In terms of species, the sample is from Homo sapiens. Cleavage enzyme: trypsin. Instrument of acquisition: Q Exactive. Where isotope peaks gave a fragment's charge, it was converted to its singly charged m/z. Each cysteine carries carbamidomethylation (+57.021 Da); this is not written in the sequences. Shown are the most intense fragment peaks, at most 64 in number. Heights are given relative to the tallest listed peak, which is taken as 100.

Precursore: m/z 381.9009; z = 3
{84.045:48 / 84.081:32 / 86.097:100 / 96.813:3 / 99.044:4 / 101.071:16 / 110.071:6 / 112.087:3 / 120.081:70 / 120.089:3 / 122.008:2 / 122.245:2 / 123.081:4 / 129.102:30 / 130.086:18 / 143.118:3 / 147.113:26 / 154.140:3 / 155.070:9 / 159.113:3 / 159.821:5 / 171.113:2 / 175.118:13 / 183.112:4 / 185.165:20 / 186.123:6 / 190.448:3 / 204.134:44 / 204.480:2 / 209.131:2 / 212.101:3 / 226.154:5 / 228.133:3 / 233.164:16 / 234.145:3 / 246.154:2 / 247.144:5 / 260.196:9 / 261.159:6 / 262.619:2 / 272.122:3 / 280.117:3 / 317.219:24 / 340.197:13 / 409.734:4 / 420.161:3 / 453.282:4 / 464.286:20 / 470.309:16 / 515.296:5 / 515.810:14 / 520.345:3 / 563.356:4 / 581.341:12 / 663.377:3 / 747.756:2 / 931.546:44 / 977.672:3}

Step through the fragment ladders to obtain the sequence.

The precursor appears at m/z 381.9009 with charge 3+; its neutral mass is 1142.681 Da.

The y ladder begins at 19.018 (water plus a proton) and is read from the C-terminus:
y1 147.113: +128.095 = K
y2 204.134: +57.021 = G
y3 317.219: +113.085 = L/I
y4 464.286: +147.067 = F
y5 563.356: +99.070 = V
From the last y ion to the whole peptide (MH+): 580.33 = a stretch of undetermined residues

b ladder, read from the N-terminal end, beginning with a proton (1.007):
b2 226.154: +225.147 = a gap, perhaps K + P
b3 340.197: +114.043 = N
b4 453.282: +113.085 = L/I
b5 581.341: +128.059 = Q

Together the steps give <gap 225.147>NLQVFLGK, with each open stretch written as its mass. L stands for leucine or isoleucine, which have the same mass.

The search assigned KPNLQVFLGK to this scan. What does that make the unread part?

KP weighs 225.148, for the gap of 225.147.
Peptide mass: 1142.681 Da (calculated).

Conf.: high
Annotated peaks:
imm Q-17: 84.045
imm K-17: 84.081
imm L/I: 86.097
imm Q: 101.071
imm F: 120.081
y1-18: 129.102
y1-17: 130.086
internal LG-28: 143.118
y1: 147.113
y3^2: 159.113
internal LG: 171.113
y2-18: 186.123
y2: 204.134
b2-17: 209.131
internal PN: 212.101
b2: 226.154
internal NL: 228.133
internal FL-28: 233.164
internal VF: 247.144
internal FL: 261.159
y3: 317.219
b3: 340.197
b4: 453.282
y4: 464.286
y5: 563.356
b5: 581.341
b6-17: 663.377